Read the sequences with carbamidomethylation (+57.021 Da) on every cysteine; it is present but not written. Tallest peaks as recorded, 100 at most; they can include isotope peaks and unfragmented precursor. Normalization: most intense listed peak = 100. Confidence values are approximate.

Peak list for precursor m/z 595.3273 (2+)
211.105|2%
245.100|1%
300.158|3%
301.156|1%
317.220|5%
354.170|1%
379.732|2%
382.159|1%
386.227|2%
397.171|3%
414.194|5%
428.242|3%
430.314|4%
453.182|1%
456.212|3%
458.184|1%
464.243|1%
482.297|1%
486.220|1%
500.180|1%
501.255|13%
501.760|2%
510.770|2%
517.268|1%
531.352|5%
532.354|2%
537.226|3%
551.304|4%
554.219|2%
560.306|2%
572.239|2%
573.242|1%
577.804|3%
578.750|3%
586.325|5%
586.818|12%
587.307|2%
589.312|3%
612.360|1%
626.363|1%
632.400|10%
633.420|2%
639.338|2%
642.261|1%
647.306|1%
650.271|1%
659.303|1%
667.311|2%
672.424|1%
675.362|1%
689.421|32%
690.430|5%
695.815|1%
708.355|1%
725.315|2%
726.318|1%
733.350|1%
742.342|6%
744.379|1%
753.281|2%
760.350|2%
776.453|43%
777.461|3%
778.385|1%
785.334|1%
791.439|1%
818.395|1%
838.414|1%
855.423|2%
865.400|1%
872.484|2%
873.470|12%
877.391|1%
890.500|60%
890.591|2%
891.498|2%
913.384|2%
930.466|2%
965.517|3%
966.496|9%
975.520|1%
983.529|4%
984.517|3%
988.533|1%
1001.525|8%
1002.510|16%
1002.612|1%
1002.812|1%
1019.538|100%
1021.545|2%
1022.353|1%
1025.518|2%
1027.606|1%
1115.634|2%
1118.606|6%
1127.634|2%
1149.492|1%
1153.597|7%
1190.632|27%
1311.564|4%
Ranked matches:
1. AVENSGTTIGIK: very high, 99%
Modified residues: none
Monoisotopic mass: 1188.6350 Da
Matched intensity: 67%
Bonds covered: 10 of 11
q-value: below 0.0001
Source protein: Proteasome subunit alpha type-3 (AM587_10014140, W2GAZ9)
Residues: 30-41
Organism: Phytophthora nicotianae
Order not shown by the fragments: I11-K12
Fragment assignments:
| m/z | ion |
|---|---|
| 300.158 | b3 |
| 317.220 | y3 |
| 397.171 | b4-NH3 |
| 414.194 | b4 |
| 531.352 | y5 |
| 532.354 | y5 13C |
| 586.325 | parent-H2O++ |
| 586.818 | parent-NH3++ |
| 632.400 | y6 |
| 659.303 | b7 |
| 689.421 | y7 |
| 690.430 | y7 13C |
| 742.342 | b8-H2O |
| 760.350 | b8 |
| 776.453 | y8 |
| 777.461 | y8 13C |
| 855.423 | b9-H2O |
| 872.484 | y9-H2O |
| 873.470 | y9-NH3 |
| 890.500 | y9 |
| 891.498 | y9 13C |
| 930.466 | b10 |
| 1001.525 | y10-H2O |
| 1002.510 | y10-NH3 |
| 1019.538 | y10 |
| 1025.518 | b11-H2O |
| 1118.606 | y11 |

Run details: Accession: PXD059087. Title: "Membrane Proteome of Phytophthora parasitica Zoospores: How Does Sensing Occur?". The sample under study is from Phytophthora nicotianae. Conditions of this sample: material: zoospore flagella membrane fraction; time: zoospore stage; medium: V8 liquid medium, then 2% water agar for 7 days, zoospores released in water; extract: membrane-enriched (Mem-PER), SDS-PAGE gel band in-gel tryptic digest. Proteins were digested with trypsin. Instrument for these spectra: timsTOF Pro.